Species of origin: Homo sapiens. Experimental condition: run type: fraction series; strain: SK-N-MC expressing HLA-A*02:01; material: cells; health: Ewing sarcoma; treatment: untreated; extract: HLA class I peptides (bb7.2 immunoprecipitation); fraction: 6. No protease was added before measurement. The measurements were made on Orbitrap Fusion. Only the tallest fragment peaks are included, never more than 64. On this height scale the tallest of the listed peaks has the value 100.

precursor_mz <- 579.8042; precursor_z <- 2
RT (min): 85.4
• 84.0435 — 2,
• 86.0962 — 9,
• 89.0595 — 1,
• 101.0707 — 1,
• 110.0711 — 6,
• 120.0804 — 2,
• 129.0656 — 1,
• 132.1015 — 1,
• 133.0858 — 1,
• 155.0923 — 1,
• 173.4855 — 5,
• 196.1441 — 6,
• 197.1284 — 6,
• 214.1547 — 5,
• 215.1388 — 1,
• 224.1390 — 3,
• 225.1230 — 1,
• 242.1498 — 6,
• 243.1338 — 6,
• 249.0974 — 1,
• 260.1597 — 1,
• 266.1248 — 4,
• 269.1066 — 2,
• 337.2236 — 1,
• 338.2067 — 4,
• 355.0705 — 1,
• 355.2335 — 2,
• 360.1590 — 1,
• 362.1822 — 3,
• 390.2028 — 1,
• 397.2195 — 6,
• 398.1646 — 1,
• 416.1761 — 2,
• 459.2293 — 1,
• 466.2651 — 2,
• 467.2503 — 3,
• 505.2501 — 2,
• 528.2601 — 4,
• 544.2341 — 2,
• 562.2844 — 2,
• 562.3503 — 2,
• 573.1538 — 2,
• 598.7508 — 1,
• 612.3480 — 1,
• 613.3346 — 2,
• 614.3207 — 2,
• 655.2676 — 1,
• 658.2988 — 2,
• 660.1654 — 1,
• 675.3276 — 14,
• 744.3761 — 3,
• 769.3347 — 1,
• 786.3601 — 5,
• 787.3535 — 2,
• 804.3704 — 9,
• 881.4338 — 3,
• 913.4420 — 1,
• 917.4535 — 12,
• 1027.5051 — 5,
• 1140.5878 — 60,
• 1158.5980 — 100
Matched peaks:
| m/z | ion |
|---|---|
| 132.1015 | y1 +L |
| 260.1597 | y2 +Q |
| 397.2195 | y3 +H |
| 528.2601 | y4 +M |
| 675.3276 | y5 +F |
| 804.3704 | y6 +E |
| 917.4535 | y7 +L |
| 459.2293 | y7 2+ |
| 242.1498 | b2 +QL |
| 355.2335 | b3 +L |
| 1027.5051 | b8 |
| 243.1338 | y2-NH3 |
| 658.2988 | y5-NH3 |
| 786.3601 | y6-H2O |
| 224.1390 | b2-H2O |
| 225.1230 | b2-NH3 |
| 337.2236 | b3-H2O |
| 338.2067 | b3-NH3 |
| 466.2651 | b4-H2O |
| 467.2503 | b4-NH3 |
| 613.3346 | b5-H2O |
| 614.3207 | b5-NH3 |
| 744.3761 | b6-H2O |
| 881.4338 | b7-H2O |
| 505.2501 | b8-H2O 2+ |
| 101.0707 | a1 |
| 214.1547 | a2 |
| 1158.5980 | p |
| 390.2028 | LEF internal |
| 416.1761 | FMH internal |
| 544.2341 | FMHQ internal |
| 84.0435 | Imm-E-H2O |
| 86.0962 | Imm-L/I |
| 110.0711 | Imm-H |
| 120.0804 | Imm-F |
Top candidate: QLLEFMHQL
Match probability: 0.99
Mods: none
Elemental formula: C53H83N13O14S
Monoisotopic mass: 1157.5903 Da
Precursor error: +3.0 ppm
Bonds covered: 7 of 8
Neutral mass: 1157.594 Da
Order taken from the database: Q1-L2